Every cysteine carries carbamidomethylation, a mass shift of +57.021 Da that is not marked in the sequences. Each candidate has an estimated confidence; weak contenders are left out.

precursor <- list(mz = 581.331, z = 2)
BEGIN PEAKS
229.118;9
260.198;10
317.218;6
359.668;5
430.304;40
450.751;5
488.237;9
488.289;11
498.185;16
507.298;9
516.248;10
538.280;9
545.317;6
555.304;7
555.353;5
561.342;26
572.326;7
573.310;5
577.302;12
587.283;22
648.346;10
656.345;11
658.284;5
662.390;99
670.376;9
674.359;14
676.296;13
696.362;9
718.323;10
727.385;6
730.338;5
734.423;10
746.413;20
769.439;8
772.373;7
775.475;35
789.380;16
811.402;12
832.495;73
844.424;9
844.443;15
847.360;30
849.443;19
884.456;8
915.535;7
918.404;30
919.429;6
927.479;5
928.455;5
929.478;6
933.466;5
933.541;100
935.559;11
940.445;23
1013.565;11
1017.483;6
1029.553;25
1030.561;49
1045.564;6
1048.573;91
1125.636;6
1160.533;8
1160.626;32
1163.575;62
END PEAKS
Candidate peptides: {"IDTGLTMGLIK": 0.50, "IDTGLTMGLLK": 0.50}
These differ only by I and L, which have the same mass.
Observed mass: 1160.647 Da
Peak annotations (first sequence): b2 at 229.118; y2 at 260.198; y4 at 430.304; y5 at 561.342; precursor-H2O^2 at 572.326; y6 at 662.390; y7 at 775.475; b8 at 789.380; y8 at 832.495; b9-H2O at 884.456; y9-H2O at 915.535; y9 at 933.541; y10-H2O at 1030.561; y10 at 1048.573

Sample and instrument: Sample: Adineta vaga. The sample: material: whole animal soluble protein extract. Proteins were digested with trypsin. MS used: timsTOF Pro.